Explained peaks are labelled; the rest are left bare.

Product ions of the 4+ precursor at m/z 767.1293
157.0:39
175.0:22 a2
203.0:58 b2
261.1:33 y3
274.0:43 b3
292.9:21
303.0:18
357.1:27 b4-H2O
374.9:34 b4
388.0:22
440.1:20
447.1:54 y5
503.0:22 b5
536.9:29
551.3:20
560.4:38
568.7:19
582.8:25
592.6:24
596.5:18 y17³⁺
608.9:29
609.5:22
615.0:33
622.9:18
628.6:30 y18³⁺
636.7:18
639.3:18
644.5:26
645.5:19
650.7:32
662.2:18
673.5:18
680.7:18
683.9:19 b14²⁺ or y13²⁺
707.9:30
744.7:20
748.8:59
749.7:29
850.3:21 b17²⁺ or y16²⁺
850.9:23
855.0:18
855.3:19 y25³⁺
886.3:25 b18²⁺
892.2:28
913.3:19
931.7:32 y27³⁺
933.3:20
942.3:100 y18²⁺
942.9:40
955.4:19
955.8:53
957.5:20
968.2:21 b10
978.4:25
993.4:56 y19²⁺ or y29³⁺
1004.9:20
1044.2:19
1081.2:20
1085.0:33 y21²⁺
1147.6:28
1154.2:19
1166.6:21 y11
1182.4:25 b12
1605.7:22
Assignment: SDATQGAEHALTPSGYIAEHLQNLNSVGGK
Match probability: 0.99
Precursor mass error: +1.0 ppm | Explained intensity: 40% | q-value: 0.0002 | Source protein: ATP synthase subunit a (atpB, Q0K5M1) | Species: Cupriavidus necator | Measured neutral mass: 3064.488 Da | Order not shown by the fragments: S1-D2, G6-H9, L11-T12, S14-A18, H20-N25, S26-V27, G28-K30

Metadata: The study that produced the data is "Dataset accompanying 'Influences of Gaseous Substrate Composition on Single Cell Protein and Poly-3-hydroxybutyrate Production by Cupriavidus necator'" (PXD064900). Source organism: Cupriavidus necator H16. Cell lysis and trypsin digestion by pressure cycling; nanoLC 240 min on Ultimate 3000 with Orbitrap Fusion Lumos, data-dependent OT-IT acquisition; label-free quantification in Proteome Discoverer. Conditions of this sample: strain: H16 (ATCC 17699); material: cell pellet; medium: defined minimal medium DSM 55 modified. The protein sample was treated with trypsin for digestion. The peptides were measured on Orbitrap Fusion Lumos. Fragment masses are of low resolution, good to about 0.5 m/z.